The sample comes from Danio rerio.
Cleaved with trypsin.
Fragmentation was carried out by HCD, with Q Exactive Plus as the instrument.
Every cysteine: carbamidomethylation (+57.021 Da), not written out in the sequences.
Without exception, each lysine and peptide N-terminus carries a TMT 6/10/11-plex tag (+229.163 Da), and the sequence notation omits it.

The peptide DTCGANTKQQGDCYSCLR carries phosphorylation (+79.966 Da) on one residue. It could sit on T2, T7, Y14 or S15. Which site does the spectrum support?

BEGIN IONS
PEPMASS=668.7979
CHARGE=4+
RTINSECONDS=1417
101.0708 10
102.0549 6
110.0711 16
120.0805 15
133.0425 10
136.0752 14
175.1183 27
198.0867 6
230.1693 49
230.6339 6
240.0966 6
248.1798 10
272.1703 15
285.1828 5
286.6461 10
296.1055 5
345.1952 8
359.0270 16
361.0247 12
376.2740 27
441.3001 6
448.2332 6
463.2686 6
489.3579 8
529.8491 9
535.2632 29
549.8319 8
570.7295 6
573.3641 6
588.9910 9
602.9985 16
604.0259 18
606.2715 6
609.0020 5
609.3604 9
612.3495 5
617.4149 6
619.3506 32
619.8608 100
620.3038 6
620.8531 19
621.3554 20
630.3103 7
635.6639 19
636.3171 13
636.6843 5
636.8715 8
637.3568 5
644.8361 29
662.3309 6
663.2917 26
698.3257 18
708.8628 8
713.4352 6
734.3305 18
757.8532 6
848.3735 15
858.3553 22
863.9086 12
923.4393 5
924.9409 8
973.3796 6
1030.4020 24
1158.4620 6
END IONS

Putting the modification on T7 matches b4 at 663.2917, b5 at 734.3305 and b6 at 848.3735; putting it on T2 does not. What is seen for y5 at 698.3257, y6 at 858.3553 and y8 at 1030.4020 fits T7 and does not fit Y14. The assignment to T7 agrees with y4 at 535.2632, y6 at 858.3553 and y8 at 1030.4020, while the assignment to S15 does not. The modification is placed on T7, which gives DTCGANT(+79.97)KQQGDCYSCLR.

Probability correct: 0.99
What each peak is: 175.12 = y1 +R, 448.23 = y3 +CL, 535.26 = y4 +S, 698.33 = y5 +Y, 858.36 = y6 +C, 973.38 = y7 +D, 1030.40 = y8 +G, 1158.46 = y9 +Q, 345.20 = b1 +D, 606.27 = b3 +TC, 663.29 = b4 +G, 734.33 = b5 +A, 848.37 = b6 +N, 757.85 = b9(2+) +T(+79.97)KQ, 570.73 = y9-H2O(2+), 863.91 = y12-H3PO4(2+), 644.84 = b8-H3PO4(2+), 708.86 = b9-H3PO4(2+), 101.07 = Imm-Q, 133.04 = Imm-C(cam), 136.08 = Imm-Y, 230.17 = cleaved tag